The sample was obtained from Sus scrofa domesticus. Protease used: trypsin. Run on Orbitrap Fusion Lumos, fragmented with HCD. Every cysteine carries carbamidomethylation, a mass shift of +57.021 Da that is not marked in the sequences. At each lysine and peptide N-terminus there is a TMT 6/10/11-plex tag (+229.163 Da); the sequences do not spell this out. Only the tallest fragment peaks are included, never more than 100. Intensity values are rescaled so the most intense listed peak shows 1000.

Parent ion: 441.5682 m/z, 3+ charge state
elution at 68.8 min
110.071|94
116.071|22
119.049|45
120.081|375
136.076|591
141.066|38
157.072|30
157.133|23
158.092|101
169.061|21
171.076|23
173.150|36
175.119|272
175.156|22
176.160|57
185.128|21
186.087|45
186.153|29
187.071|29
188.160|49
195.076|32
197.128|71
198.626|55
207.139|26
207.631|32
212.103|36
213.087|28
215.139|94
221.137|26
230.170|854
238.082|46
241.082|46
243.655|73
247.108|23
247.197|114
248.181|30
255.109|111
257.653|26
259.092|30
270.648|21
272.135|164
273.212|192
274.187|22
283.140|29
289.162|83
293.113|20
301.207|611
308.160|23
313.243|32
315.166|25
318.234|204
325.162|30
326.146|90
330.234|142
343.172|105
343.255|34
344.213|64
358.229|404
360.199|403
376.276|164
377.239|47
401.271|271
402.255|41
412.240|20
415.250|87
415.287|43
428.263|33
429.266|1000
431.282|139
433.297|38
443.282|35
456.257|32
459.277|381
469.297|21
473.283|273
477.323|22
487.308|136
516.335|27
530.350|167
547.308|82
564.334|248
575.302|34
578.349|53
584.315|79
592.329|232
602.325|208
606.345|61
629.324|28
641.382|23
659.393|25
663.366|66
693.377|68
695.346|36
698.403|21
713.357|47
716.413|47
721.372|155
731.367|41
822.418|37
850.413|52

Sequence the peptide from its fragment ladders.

Precursor m/z 441.5682 at 3+ works out to 1321.683 Da neutral mass.

y series read C-terminus first; origin at water plus a proton (19.018):
y1 175.119: +156.101 = R
y2 289.162: +114.043 = N
y3 360.199: +71.037 = A
y4 473.283: +113.084 = L/I
y5 602.325: +129.042 = E
y6 731.367: +129.042 = E
Interval from the last y ion to the full peptide (MH+): 591.32 = a gap that this step does not resolve

The b ions, taken from the N-terminus, build up from a proton (1.007):
b1 301.207: +300.200 = A with the terminal +229.16
b2 429.266: +128.059 = Q
b3 592.329: +163.063 = Y
b4 721.372: +129.043 = E
b5 850.413: +129.041 = E

The matched sequence, AQYEEIANR, has a theoretical mass of 1321.683 Da. The ladders do not distinguish L from I.

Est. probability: 0.99
Assignments: immonium Y 136.076, IA-CO internal 157.133, y1-NH3 158.092, y1 175.119, IA internal 185.128, AN internal 186.087, tag ion 230.170, EE-H2O internal 241.082, EE internal 259.092, y2-NH3 272.135, a1 273.212, y2 289.162, YE internal 293.113, b1 301.207, y3-NH3 343.172, y3 360.199, a2 401.271, b2-NH3 412.240, b2 429.266, y4-NH3 456.257, y4 473.283, a3 564.334, b3-NH3 575.302, y5-H2O 584.315, b3 592.329, y5 602.325, a4 693.377, y6-H2O 713.357, b4 721.372, y6 731.367, a5 822.418, b5 850.413